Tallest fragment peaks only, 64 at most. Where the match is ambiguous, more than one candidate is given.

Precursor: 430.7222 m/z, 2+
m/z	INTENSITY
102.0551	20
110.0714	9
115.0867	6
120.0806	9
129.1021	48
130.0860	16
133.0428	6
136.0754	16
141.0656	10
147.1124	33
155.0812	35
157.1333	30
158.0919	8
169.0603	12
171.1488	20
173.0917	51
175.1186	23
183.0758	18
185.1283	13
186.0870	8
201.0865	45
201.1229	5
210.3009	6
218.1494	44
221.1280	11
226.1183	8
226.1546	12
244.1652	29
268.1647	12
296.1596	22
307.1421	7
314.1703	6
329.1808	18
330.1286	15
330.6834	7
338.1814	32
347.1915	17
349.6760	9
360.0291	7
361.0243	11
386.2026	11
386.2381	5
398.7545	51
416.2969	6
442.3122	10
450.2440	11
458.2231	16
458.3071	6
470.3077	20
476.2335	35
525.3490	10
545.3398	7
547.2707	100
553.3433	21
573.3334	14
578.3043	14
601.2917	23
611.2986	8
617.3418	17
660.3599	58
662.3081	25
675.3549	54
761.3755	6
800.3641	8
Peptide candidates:
1. EALAEEAK, secure, 99%
Modifications: none
Formula: C36H61N9O15
Explained intensity: 49%
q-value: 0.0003
Protein: Flotillin-1-like (LOC116308665, A0A6P8JF55)
Location: 193-200
Order not shown by the fragments: E1-A2
Assignments: 102.0551 -> a1; 129.1021 -> y1-18; 130.0860 -> y1-17; 147.1124 -> y1; 157.1333 -> int. AL-28; 173.0917 -> a2; 183.0758 -> b2-18; 185.1283 -> int. AL; 201.0865 -> b2; 201.1229 -> y2-17; 218.1494 -> y2; 296.1596 -> b3-18; 314.1703 -> b3; 329.1808 -> y3-18; 330.1286 -> int. AEE; 330.6834 -> y6^2+; 347.1915 -> y3; 458.2231 -> y4-18; 476.2335 -> y4; 547.2707 -> y5; 660.3599 -> y6

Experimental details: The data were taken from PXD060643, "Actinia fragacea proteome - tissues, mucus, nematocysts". The sample derives from Actinia fragacea. Digestion was done with trypsin. The instrument in this experiment was Q Exactive HF.